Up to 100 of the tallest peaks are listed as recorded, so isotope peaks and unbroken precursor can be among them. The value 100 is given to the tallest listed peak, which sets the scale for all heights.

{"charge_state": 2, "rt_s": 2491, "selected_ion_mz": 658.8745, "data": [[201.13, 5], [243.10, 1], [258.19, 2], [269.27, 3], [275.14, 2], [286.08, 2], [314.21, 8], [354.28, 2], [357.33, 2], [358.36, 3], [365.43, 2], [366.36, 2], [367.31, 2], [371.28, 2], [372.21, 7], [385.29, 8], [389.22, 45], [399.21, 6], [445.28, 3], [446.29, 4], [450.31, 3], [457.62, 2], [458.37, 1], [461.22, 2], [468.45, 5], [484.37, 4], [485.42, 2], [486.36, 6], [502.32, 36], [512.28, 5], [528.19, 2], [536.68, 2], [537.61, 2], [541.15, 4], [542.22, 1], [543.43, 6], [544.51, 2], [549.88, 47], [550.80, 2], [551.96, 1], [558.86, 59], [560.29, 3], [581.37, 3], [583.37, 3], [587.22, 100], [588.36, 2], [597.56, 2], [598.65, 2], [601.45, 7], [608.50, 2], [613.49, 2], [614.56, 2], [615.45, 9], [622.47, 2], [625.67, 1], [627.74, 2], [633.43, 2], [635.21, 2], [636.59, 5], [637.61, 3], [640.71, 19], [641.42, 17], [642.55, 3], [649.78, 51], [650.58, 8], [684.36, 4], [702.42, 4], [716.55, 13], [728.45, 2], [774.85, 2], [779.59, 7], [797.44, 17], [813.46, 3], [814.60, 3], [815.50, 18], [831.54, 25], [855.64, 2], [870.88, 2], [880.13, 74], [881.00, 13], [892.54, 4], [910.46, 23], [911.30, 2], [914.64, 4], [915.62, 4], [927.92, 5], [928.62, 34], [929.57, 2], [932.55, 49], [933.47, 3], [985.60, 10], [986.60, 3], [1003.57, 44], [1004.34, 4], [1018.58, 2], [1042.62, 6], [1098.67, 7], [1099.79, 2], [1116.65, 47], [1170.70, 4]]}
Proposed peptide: TVIATDTIINQK [0.99]
Chemical formula: C57H101N15O20; Matched intensity: 62%; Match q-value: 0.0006; Protein match: ATP synthase subunit alpha (atpA, A0A1M6BYB3); Protein positions: 176-187; Observed mass: 1315.734 Da; Stretches of unproven order: T1-V2
Peak identities:
| m/z | ion |
|---|---|
| 558.86 | y10(2+) |
| 649.78 | precursor-H2O(2+) |
| 932.55 | y8 |
| 1116.65 | y10 |
| 549.88 | y10-H2O(2+) |
| 389.22 | y3 |
| 1003.57 | y9 |
| 502.32 | y4 |
| 928.62 | b9 |
| 831.54 | y7 |
| 910.46 | b9-H2O |
| 815.50 | b8 |
| 797.44 | b8-H2O |
| 716.55 | y6 |
| 985.60 | y9-H2O |
| 615.45 | y5 |
| 314.21 | b3 |
| 385.29 | b4 |
| 1098.67 | y10-H2O |
| 372.21 | y3-NH3 |
| 601.45 | b6 |
| 1042.62 | b10 |
| 486.36 | b5 |
| 468.45 | b5-H2O |
| 201.13 | b2 |
| 702.42 | b7 |
| 1170.70 | b11 |
| 484.37 | y4-H2O |
| 684.36 | b7-H2O |
| 933.47 | y8 iso1 |
| 813.46 | y7-H2O |
| 583.37 | b6-H2O |
| 1099.79 | y10-H2O iso1 |
| 357.33 | a4 |
| 911.30 | b9-H2O iso1 |
| 929.57 | b9 iso1 |
| 275.14 | y2 |
| 371.28 | y3-H2O |

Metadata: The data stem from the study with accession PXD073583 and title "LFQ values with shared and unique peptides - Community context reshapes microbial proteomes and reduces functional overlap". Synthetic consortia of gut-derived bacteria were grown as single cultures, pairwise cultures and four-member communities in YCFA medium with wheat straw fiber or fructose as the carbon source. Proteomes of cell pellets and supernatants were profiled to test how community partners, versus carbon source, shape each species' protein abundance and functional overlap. Sample details: medium: YCFA medium. The digestion used trypsin. Fragmentation by CID. Fragment m/z values are accurate only to about 0.5.